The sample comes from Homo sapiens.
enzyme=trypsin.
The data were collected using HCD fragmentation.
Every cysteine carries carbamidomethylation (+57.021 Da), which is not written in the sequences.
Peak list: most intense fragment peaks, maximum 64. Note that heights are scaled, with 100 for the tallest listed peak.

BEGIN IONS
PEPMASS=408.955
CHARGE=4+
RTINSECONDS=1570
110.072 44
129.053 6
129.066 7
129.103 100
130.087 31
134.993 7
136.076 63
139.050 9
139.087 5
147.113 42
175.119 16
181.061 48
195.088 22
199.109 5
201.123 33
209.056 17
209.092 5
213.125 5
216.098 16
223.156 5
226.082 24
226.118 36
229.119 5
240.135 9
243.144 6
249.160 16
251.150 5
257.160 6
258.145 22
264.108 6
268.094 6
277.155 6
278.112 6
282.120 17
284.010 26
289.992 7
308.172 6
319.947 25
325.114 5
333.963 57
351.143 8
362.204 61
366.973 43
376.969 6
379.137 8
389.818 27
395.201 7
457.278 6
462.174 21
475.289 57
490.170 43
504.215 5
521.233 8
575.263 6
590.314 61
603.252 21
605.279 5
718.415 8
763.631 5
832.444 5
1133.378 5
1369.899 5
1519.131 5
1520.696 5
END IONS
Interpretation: ENSGHIYNKN[+0.9840]ISQK
Confidence: 90%
Other candidates: none found
Modified residues: deamidation on N10
Monoisotopic mass: 1631.7903 Da
Matched intensity: 49%
Backbone bonds with an ion: 6 of 13
Source protein: Transmembrane protein 9B (TMEM9B, Q9NQ34)
Position in protein: 51-64
Protein's organism: Homo sapiens
Observed mass: 1631.791 Da
Residues whose order the peaks leave open: E1-Y7, S12-Q13
Fragment matches:
ion	m/z
immonium H	110.072
y1-H2O	129.103
y1-NH3	130.087
immonium Y	136.076
y1	147.113
a2	216.098
b2-H2O	226.082
y2-H2O	257.160
y2-NH3	258.145
internal SGH-H2O	264.108
internal SGH	282.120
internal GHI	308.172
y3	362.204
internal SGHI	395.201
y4-H2O	457.278
y4	475.289
internal YNKN[+0.9840]	521.233
y5	590.314
y6	718.415
y7	832.444